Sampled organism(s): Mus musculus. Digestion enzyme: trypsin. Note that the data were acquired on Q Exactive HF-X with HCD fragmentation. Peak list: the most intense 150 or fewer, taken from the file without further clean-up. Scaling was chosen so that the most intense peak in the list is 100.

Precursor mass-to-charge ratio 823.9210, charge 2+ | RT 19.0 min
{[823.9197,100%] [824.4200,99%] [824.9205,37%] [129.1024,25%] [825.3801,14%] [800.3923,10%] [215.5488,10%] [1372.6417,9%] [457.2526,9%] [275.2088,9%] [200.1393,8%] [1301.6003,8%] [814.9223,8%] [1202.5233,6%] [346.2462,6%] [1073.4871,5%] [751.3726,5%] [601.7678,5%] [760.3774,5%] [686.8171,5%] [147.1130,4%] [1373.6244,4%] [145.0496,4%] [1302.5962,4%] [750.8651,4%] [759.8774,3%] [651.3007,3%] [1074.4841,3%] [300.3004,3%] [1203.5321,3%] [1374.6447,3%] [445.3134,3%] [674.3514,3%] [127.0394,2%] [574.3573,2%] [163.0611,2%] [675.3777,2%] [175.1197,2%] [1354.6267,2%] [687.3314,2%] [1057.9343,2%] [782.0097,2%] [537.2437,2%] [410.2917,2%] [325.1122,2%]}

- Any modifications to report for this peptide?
  No, nothing to report.

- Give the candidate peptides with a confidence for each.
  RKGDEVDGTDEVAKK 99%

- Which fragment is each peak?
  129.1024: y1-H2O; 147.1130: y1; 200.1393: int. AK; 275.2088: y2; 346.2462: y3; 445.3134: y4; 457.2526: b4; 537.2437: b10++; 574.3573: y5; 601.7678: b11++; 651.3007: b12++; 686.8171: b13++; 750.8651: b14++; 751.3726: b14++ isotope; 800.3923: b7; 814.9223: p-H2O++; 823.9197: p++; 824.4200: p++ isotope; 824.9205: p++ 2nd isotope; 1073.4871: b10; 1074.4841: b10 isotope; 1202.5233: b11; 1203.5321: b11 isotope; 1301.6003: b12; 1302.5962: b12 isotope; 1354.6267: b13-H2O; 1372.6417: b13

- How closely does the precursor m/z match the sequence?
  The calculated m/z is 823.9208, so the error is +0.2 ppm.

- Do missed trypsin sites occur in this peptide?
  3 skipped, after R1, K2 and K14.

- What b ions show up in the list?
  b4, b7, b10, b11, b12, b13 and b14.